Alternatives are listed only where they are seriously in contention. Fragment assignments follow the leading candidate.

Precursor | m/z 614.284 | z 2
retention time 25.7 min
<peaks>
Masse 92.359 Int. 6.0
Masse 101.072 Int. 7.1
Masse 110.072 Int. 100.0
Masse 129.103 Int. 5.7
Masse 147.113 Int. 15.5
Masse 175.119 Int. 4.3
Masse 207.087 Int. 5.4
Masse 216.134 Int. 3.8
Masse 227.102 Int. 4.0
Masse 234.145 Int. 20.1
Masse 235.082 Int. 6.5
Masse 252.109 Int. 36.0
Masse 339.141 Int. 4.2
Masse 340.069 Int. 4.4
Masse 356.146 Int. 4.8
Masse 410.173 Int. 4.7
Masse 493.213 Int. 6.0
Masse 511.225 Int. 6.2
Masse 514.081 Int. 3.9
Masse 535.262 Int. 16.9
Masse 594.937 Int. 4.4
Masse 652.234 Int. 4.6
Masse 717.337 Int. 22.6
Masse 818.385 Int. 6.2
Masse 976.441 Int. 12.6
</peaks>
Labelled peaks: {"147.113": "y1+", "234.145": "y2+", "717.337": "y6+", "818.385": "y7+", "976.441": "y9+", "252.109": "b2+", "339.141": "b3+", "410.173": "b4+", "511.225": "b5+", "129.103": "y1-H2O+", "216.134": "y2-H2O+", "235.082": "b2-NH3+", "493.213": "b5-H2O+", "227.102": "int(PE)", "356.146": "int(PEE)", "101.072": "imm(Q)", "110.072": "imm(H)"}
Leading candidate: HNSATPEEQSK [99%]
Mods: none
Chemical formula: C49H78N16O21
Share of listed intensity explained: 84%
Backbone bonds with an ion: 6 of 10
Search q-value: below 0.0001
Observed mass: 1226.553 Da
Order not shown by the fragments: H1-N2, P6-Q9

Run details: The analysed material came from Glycine max. Conditions of this sample: material: leaf; setting: growth chamber, vermiculite; time: 28 days after planting. Digested with trypsin. Source instrument: Q Exactive HF.